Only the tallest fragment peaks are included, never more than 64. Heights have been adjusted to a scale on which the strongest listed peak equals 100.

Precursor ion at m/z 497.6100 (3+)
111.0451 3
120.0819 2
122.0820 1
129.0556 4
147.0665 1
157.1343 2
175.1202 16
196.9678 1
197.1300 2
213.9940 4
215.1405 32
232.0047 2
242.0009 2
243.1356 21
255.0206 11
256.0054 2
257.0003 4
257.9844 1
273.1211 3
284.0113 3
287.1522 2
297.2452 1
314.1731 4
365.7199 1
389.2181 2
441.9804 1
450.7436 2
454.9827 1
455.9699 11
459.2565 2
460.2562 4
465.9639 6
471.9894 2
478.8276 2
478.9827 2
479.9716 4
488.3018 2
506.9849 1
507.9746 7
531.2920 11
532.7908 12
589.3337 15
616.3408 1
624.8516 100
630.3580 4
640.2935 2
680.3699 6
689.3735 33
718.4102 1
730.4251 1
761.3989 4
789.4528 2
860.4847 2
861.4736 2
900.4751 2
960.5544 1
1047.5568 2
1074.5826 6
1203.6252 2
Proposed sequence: LEALFRMVAAVDR, probability 0.90
Modified residues: none | Formula: C66H111N19O18S | Calculated monoisotopic mass: 1489.8075 Da | Mass error: +0.4 ppm
Peak assignments: 624.8516: y11++; 689.3735: y12++; 215.1405: a2; 243.1356: b2; 175.1202: y1; 589.3337: y10++; 532.7908: y9++; 531.2920: y5; 680.3699: y12-H2O++; 761.3989: y7; 314.1731: b3; 460.2562: y4; 630.3580: y6; 273.1211: y2-NH3; 120.0819: imm(F); 861.4736: b7; 389.2181: y3; 459.2565: y8++; 488.3018: ALFR internal; 900.4751: y8-NH3; 1047.5568: y9-NH3; 450.7436: y8-NH3++; 365.7199: b6++; 616.3408: y11-NH3++; 730.4251: b6

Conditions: The material is from Homo sapiens. Digested with trypsin. Fragmentation used: HCD.